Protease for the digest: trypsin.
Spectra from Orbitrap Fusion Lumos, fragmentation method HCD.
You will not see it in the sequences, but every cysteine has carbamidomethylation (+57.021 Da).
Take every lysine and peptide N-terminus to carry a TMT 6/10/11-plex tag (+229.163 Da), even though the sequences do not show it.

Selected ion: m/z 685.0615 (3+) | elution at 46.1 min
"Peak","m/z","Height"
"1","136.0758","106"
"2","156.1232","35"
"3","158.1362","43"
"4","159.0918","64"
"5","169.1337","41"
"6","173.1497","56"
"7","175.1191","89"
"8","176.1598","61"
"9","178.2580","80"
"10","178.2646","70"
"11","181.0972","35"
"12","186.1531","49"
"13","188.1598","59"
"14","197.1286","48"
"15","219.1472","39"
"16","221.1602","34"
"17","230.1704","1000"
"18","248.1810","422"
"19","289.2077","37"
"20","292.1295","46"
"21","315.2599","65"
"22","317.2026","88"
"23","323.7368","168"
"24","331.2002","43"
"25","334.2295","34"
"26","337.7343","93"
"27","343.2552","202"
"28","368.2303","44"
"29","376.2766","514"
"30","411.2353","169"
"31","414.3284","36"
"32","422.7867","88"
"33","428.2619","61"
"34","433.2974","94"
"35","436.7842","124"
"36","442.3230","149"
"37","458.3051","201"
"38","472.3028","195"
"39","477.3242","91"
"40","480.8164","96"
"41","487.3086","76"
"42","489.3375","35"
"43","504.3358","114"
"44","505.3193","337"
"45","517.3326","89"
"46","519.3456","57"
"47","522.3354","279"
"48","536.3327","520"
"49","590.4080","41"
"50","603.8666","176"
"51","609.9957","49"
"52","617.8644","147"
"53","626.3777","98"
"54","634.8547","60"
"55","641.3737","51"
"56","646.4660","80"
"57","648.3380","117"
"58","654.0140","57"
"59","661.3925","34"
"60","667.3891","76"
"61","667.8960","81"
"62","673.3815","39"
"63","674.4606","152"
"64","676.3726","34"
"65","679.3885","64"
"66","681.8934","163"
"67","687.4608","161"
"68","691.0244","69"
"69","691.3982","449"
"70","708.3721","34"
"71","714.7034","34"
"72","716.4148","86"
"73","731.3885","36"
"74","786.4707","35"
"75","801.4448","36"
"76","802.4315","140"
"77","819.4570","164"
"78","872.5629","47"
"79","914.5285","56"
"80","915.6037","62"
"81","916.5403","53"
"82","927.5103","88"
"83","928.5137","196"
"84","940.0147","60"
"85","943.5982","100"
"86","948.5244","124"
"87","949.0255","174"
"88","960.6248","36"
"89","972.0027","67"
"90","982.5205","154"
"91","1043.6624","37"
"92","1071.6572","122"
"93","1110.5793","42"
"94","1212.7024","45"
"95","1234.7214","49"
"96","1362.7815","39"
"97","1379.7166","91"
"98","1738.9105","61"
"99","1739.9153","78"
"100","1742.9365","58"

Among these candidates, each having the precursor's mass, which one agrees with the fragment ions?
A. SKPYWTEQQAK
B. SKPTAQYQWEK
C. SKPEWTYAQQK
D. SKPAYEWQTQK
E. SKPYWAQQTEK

SKPTAQYQWEK, option B.

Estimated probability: 99%
Identified fragments:
- y1, 376.2766
- y2, 505.3193
- y3, 691.3982
- y4, 819.4570
- y5, 982.5205
- y6, 1110.5793
- y9, 1379.7166
- b1, 317.2026
- b2, 674.4606
- b2^2, 337.7343
- b4, 872.5629
- b4^2, 436.7842
- b5, 943.5982
- b5^2, 472.3028
- b6, 1071.6572
- b6^2, 536.3327
- b7, 1234.7214
- b7^2, 617.8644
- b8, 1362.7815
- b8^2, 681.8934
- y2-H2O, 487.3086
- y3-H2O, 673.3815
- y4-H2O, 801.4448
- y4-NH3, 802.4315
- a1, 289.2077
- a2, 646.4660
- a5, 915.6037
- a6, 1043.6624
- parent-NH3^3, 679.3885
- imm(Y), 136.0758
- imm(W), 159.0918
- whole tag, 230.1704